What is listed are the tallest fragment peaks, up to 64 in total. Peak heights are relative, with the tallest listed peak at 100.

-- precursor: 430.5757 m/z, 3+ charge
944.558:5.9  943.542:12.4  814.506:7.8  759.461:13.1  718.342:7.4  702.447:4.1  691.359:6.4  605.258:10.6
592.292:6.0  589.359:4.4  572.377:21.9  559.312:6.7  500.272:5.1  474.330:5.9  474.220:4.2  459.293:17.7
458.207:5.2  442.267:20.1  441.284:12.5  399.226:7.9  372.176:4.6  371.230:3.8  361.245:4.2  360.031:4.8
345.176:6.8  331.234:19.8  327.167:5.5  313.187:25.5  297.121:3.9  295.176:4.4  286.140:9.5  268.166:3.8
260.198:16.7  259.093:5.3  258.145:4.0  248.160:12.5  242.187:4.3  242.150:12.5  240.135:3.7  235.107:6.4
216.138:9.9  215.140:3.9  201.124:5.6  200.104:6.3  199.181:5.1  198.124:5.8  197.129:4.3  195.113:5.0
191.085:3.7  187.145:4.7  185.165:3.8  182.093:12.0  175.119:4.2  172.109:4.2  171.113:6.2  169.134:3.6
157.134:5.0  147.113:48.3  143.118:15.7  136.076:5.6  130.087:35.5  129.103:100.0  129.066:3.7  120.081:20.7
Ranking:
1) MSKEEIIQAIK | 99%
Modified residues: none | Chemical formula: C56H100N14O18S | Monoisotopic mass: 1288.7061 Da | Explained intensity: 59% | Bond coverage: 8 of 10 | Order not fixed by the main ion series: M1-K3
Assignments: 129.10 [y1-H2O] | 147.11 [y1] | 130.09 [y1-NH3] | 313.19 [internal IQA] | 572.38 [y5] | 442.27 [y4-NH3] | 331.23 [y3] | 459.29 [y4] | 260.20 [y2] | 441.28 [y4-H2O] | 943.54 [y8] | 605.26 [b5] | 814.51 [y7] | 718.34 [b6] | 345.18 [internal SKE] | 327.17 [internal SKE-H2O] | 458.21 [b4-H2O] | 500.27 [internal KEEI] | 372.18 [internal EEI] | 242.19 [y2-H2O] | 474.22 [internal SKEE] | 191.09 [a2]

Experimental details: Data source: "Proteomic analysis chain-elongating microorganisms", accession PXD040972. Experimental condition: organism: Clostridium kluyveri-dominated enrichment culture; material: cell pellet; medium: mineral medium. The proteins underwent trypsin digestion. Instrument: Q Exactive (fragmentation by HCD).